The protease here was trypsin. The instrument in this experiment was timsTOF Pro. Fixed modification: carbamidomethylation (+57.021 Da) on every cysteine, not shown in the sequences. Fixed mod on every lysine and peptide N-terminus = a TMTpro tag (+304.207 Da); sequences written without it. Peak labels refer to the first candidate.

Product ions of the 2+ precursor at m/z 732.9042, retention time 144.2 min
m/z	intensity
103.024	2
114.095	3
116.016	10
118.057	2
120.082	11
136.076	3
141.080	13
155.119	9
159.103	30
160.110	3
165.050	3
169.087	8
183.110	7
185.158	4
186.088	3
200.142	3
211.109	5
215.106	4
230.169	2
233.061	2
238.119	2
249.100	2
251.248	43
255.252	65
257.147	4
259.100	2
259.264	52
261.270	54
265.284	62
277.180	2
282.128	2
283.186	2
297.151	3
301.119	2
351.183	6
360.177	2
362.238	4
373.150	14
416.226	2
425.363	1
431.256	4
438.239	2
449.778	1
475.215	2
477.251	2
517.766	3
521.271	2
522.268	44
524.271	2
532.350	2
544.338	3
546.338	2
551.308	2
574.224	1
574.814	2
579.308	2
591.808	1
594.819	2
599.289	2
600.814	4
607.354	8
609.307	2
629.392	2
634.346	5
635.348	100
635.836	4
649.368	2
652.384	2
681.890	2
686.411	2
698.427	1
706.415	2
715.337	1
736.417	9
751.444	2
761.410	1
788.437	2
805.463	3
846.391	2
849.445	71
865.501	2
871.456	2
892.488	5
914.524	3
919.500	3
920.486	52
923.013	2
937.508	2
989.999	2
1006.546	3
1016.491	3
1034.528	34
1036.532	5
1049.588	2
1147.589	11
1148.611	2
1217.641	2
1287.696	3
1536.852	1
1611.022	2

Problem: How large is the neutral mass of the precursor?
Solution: Computed: 1463.794 Da. Method: (m/z − 1.00728) × 2.

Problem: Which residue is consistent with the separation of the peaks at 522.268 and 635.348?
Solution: The gap equals 113.080 and corresponds to leucine or isoleucine (L/I), which has a residue mass of 113.084.

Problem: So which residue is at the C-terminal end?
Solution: Leucine or isoleucine [L/I].

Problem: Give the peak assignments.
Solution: 362.238 b1, 522.268 b2, 607.354 a3, 635.348 b3, 849.445 b5, 892.488 a6, 920.486 b6, 1034.528 b7

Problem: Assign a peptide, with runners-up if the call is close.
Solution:
1) GCIVDANLSVL	0.95